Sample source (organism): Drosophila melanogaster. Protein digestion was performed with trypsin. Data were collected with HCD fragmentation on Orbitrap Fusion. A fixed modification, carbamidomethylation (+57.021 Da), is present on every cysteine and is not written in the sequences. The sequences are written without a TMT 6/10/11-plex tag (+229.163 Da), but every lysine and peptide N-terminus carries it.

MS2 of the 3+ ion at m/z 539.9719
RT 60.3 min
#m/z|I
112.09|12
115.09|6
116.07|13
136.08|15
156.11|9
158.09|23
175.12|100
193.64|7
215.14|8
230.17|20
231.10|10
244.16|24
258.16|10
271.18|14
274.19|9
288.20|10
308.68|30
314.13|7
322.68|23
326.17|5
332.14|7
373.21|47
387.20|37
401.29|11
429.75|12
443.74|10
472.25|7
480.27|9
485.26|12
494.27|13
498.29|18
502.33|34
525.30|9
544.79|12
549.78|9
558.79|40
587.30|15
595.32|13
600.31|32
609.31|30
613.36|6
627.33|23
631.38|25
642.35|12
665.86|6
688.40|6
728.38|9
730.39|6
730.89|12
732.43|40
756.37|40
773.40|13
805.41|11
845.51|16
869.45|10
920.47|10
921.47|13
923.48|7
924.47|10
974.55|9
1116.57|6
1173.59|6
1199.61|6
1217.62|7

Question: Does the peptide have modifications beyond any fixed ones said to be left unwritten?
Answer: Yes, the peptide is modified: deamidation on Q7.

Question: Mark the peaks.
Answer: 175.12 y(1) +R | 288.20 y(2) +L | 401.29 y(3) +L | 502.33 y(4) +T | 631.38 y(5) +Q(+0.98) | 732.43 y(6) +T | 845.51 y(7) +L | 974.55 y(8) +E | 193.64 b(1)^2 +R | 258.16 b(2)^2 +E | 322.68 b(3)^2 +E | 773.40 b(4) +E | 387.20 b(4)^2 | 443.74 b(5)^2 +L | 494.27 b(6)^2 +T | 1116.57 b(7) +Q(+0.98) | 558.79 b(7)^2 | 1217.62 b(8) +T | 609.31 b(8)^2 | 665.86 b(9)^2 +L | 158.09 y(1)-NH3 | 271.18 y(2)-NH3 | 613.36 y(5)-H2O | 498.29 b(2)-NH3 | 627.33 b(3)-NH3 | 756.37 b(4)-NH3 | 869.45 b(5)-NH3 | 485.26 b(6)-H2O^2 | 549.78 b(7)-H2O^2 | 1199.61 b(8)-H2O | 600.31 b(8)-H2O^2 | 215.14 LT internal | 231.10 TQ(+0.98) internal | 314.13 TQ(+0.98)T-H2O internal | 332.14 TQ(+0.98)T internal | 112.09 R-NH3 immonium | 230.17 whole tag

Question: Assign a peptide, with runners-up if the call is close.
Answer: REEELTQ(+0.98)TLLR
How sure: secure, 99%